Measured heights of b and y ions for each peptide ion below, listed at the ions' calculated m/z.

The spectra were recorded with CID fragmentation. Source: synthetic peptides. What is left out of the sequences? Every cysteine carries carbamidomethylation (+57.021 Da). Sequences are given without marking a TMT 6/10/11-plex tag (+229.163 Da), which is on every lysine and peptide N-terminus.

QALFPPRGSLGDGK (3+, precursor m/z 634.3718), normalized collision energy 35
pic 358.229 / 10 (b1)
pic 376.276 / 20 (y1)
pic 433.297 / 60 (y2)
pic 520.316 / 10 (b7²⁺)
pic 542.350 / 20 (b3)
pic 592.343 / 20 (b9²⁺)
pic 605.346 / 20 (y4)
pic 606.849 / 40 (y10²⁺)
pic 680.383 / 20 (y11²⁺)
pic 689.418 / 40 (b4)
pic 718.430 / 10 (y5)
pic 734.909 / 100 (b12²⁺)
pic 736.925 / 10 (y12²⁺)
pic 763.420 / 10 (b13²⁺)
pic 772.443 / 40 (y13²⁺)
pic 862.483 / 10 (y7)

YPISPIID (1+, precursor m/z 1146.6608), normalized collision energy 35
pic 393.234 / 20 (b1)
pic 457.266 / 10 (y4)
pic 490.286 / 5 (b2)
pic 544.298 / 5 (y5)
pic 603.370 / 25 (b3)
pic 690.402 / 58 (b4)
pic 754.435 / 35 (y7)
pic 787.455 / 2 (b5)
pic 900.539 / 46 (b6)
pic 1013.623 / 100 (b7)

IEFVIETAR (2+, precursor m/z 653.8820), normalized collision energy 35
pic 238.627 / 4 (y4²⁺)
pic 246.156 / 6 (y2)
pic 295.169 / 2 (y5²⁺)
pic 343.254 / 32 (b1)
pic 344.703 / 9 (y6²⁺)
pic 347.204 / 45 (y3)
pic 418.237 / 9 (y7²⁺)
pic 472.297 / 53 (b2)
pic 476.246 / 12 (y4)
pic 482.759 / 1 (y8²⁺)
pic 589.330 / 73 (y5)
pic 619.365 / 44 (b3)
pic 688.399 / 24 (y6)
pic 718.434 / 100 (b4)
pic 831.518 / 54 (b5)
pic 835.467 / 54 (y7)
pic 960.560 / 72 (b6)
pic 964.510 / 61 (y8)
pic 1061.608 / 15 (b7)
pic 1132.645 / 20 (b8)

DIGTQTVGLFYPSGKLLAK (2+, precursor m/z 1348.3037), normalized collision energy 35
pic 376.276 / 4 (y1)
pic 447.313 / 6 (y2)
pic 458.281 / 6 (b2)
pic 515.303 / 3 (b3)
pic 560.397 / 3 (y3)
pic 616.350 / 1 (b4)
pic 717.958 / 4 (y9²⁺)
pic 744.409 / 9 (b5)
pic 791.492 / 6 (y10²⁺)
pic 845.457 / 20 (b6)
pic 876.545 / 9 (y12²⁺)
pic 944.525 / 18 (b7)
pic 976.603 / 6 (y14²⁺)
pic 1001.547 / 25 (b8)
pic 1012.067 / 2 (b15²⁺)
pic 1030.739 / 12 (y5)
pic 1040.632 / 12 (y15²⁺)
pic 1068.609 / 12 (b16²⁺)
pic 1087.760 / 15 (y6)
pic 1091.156 / 9 (y16²⁺)
pic 1114.631 / 41 (b9)
pic 1119.667 / 15 (y17²⁺)
pic 1125.151 / 19 (b17²⁺)
pic 1160.669 / 22 (b18²⁺)
pic 1174.792 / 12 (y7)
pic 1176.209 / 44 (y18²⁺)
pic 1261.699 / 68 (b10)
pic 1271.845 / 100 (y8)
pic 1424.762 / 44 (b11)
pic 1434.908 / 54 (y9)
pic 1521.815 / 2 (b12)
pic 1581.977 / 44 (y10)
pic 1608.847 / 2 (b13)
pic 1695.061 / 6 (y11)
pic 1752.082 / 62 (y12)
pic 1851.151 / 16 (y13)
pic 1952.198 / 16 (y14)

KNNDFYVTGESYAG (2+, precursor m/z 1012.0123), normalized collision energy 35
pic 587.428 / 3 (b1)
pic 670.374 / 23 (b7²⁺)
pic 684.284 / 3 (y7)
pic 701.471 / 2 (b2)
pic 720.898 / 23 (b8²⁺)
pic 749.409 / 14 (b9²⁺)
pic 783.352 / 2 (y8)
pic 813.930 / 66 (b10²⁺)
pic 815.514 / 4 (b3)
pic 857.446 / 38 (b11²⁺)
pic 930.541 / 100 (b4)
pic 938.978 / 21 (b12²⁺)
pic 974.496 / 69 (b13²⁺)
pic 1077.609 / 9 (b5)
pic 1093.484 / 2 (y10)
pic 1240.673 / 16 (b6)
pic 1322.554 / 1 (y12)
pic 1339.741 / 23 (b7)
pic 1440.789 / 6 (b8)
pic 1497.810 / 2 (b9)
pic 1626.853 / 3 (b10)

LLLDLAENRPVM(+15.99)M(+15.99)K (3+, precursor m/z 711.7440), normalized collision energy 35
pic 568.810 / 29 (y7²⁺)
pic 569.422 / 29 (b3)
pic 634.382 / 14 (b9²⁺)
pic 684.449 / 100 (b4)
pic 725.391 / 29 (y10²⁺)
pic 997.613 / 29 (b7)

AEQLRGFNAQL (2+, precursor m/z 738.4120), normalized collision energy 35
pic 301.207 / 5 (b1)
pic 414.250 / 4 (b5²⁺)
pic 430.250 / 12 (b2)
pic 442.761 / 2 (b6²⁺)
pic 516.295 / 3 (b7²⁺)
pic 558.308 / 9 (b3)
pic 573.317 / 9 (b8²⁺)
pic 592.309 / 3 (y5)
pic 608.835 / 10 (b9²⁺)
pic 671.393 / 8 (b4)
pic 672.865 / 100 (b10²⁺)
pic 805.432 / 4 (y7)
pic 827.494 / 6 (b5)
pic 918.516 / 4 (y8)
pic 1031.583 / 3 (b7)
pic 1046.574 / 11 (y9)
pic 1145.626 / 2 (b8)
pic 1175.617 / 7 (y10)
pic 1216.664 / 5 (b9)